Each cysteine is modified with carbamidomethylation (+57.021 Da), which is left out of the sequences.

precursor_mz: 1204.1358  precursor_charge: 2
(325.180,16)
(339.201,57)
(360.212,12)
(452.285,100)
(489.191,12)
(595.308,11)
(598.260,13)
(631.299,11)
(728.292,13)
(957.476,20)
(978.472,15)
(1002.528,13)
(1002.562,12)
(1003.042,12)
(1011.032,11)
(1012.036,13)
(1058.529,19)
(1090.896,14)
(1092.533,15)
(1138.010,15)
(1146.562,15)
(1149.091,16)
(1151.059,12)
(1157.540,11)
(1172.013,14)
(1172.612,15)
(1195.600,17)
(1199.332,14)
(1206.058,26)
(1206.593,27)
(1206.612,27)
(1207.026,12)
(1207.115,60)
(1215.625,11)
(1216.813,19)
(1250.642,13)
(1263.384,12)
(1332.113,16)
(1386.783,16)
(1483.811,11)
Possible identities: {"PQLIPEQITTDITPECLVSPR": "60%"}
Observed mass: 2406.257 Da
Ions assigned: 452.29 (b4); 339.20 (b3); 957.48 (y8); 1058.53 (y9); 1195.60 (parent-NH3²⁺); 978.47 (y17²⁺); 1002.56 (b9-H2O)

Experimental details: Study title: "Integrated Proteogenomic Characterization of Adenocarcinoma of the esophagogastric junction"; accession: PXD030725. Material from Homo sapiens was analysed. Recorded for this sample: material: esophagogastric junction tissue. For digestion, trypsin was used. The peptides were measured on autoflex.